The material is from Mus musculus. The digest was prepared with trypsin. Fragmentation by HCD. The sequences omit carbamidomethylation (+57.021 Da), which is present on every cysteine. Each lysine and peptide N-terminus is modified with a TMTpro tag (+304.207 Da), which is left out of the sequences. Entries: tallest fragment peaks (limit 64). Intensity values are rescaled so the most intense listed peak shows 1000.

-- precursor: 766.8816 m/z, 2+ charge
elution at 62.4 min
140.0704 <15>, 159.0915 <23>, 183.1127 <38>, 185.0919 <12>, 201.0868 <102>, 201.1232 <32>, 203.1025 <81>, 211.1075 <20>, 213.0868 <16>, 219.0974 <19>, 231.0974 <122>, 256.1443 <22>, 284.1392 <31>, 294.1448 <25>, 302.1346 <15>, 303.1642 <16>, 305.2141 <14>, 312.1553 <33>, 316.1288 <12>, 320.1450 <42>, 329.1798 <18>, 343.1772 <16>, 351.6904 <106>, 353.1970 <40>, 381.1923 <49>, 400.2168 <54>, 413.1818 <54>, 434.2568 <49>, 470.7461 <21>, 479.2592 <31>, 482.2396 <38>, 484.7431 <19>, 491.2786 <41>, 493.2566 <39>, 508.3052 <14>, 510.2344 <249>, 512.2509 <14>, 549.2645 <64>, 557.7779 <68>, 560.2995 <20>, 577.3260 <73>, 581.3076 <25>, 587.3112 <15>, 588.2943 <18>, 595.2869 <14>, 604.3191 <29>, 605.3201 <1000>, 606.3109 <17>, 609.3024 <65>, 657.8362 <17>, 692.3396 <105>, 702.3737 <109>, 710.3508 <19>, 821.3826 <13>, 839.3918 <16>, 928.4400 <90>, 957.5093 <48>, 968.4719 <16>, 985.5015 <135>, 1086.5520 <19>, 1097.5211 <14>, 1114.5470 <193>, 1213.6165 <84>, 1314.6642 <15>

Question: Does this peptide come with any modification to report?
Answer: The answer is no.

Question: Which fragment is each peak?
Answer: 219.0974 y2, 320.1450 y3, 928.4400 y8, 434.2568 b1, 491.2786 b2, 605.3201 b3, 702.3737 b4, 985.5015 b6, 1114.5470 b7, 1213.6165 b8, 1314.6642 b9, 201.0868 y2-H2O, 302.1346 y3-H2O, 587.3112 b3-H2O, 588.2943 b3-NH3, 968.4719 b6-NH3, 1097.5211 b7-NH3, 577.3260 a3, 957.5093 a6, 1086.5520 a7, 183.1127 VT-H2O internal, 201.1232 VT internal, 203.1025 TE-CO internal, 213.0868 TE-H2O internal, 231.0974 TE internal, 256.1443 PW-CO internal, 284.1392 PW internal, 316.1288 WE internal, 381.1923 PPW internal, 413.1818 PWE internal, 510.2344 PPWE internal, 512.2509 PWEV internal, 609.3024 PPWEV internal, 710.3508 PPWEVT internal, 159.0915 W immonium, 305.2141 whole tag

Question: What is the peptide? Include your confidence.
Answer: EGNPPWEVTEA [99%]